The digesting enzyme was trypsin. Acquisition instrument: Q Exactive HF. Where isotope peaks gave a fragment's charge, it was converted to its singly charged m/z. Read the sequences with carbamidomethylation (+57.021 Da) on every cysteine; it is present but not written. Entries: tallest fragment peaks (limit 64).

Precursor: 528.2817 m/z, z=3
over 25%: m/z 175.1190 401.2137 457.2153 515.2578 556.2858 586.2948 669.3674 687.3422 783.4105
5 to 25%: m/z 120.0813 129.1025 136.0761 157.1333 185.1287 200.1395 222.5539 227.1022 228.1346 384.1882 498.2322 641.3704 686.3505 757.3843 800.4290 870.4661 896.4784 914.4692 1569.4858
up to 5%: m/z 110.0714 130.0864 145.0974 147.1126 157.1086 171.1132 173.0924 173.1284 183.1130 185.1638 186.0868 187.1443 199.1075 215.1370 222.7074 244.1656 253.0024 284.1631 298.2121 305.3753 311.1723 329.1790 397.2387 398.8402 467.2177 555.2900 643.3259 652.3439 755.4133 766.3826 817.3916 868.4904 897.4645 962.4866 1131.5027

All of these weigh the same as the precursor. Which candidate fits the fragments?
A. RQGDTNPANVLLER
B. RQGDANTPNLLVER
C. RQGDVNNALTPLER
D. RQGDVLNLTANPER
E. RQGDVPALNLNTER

Select D (RQGDVLNLTANPER). In terms of matched b and y ions, the counts are 2 for A, 2 for B, 3 for C, 11 for D and 3 for E.

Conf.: secure, 99%
Annotated peaks:
m/z 145.0974: int(TA-CO)
m/z 157.1086: y1-H2O
m/z 173.0924: int(TA)
m/z 175.1190: y1
m/z 186.0868: int(QG)
m/z 187.1443: int(LT-CO)
m/z 199.1075: int(PE-CO)
m/z 200.1395: int(LN-CO)
m/z 215.1370: int(LT)
m/z 227.1022: int(PE)
m/z 228.1346: int(LN)
m/z 384.1882: y3-NH3
m/z 401.2137: y3
m/z 457.2153: b4
m/z 498.2322: y4-NH3
m/z 515.2578: y4
m/z 556.2858: b5
m/z 586.2948: y5
m/z 641.3704: a6
m/z 652.3439: b6-NH3
m/z 669.3674: b6
m/z 687.3422: y6
m/z 755.4133: a7
m/z 766.3826: b7-NH3
m/z 783.4105: b7
m/z 800.4290: y7
m/z 914.4692: y8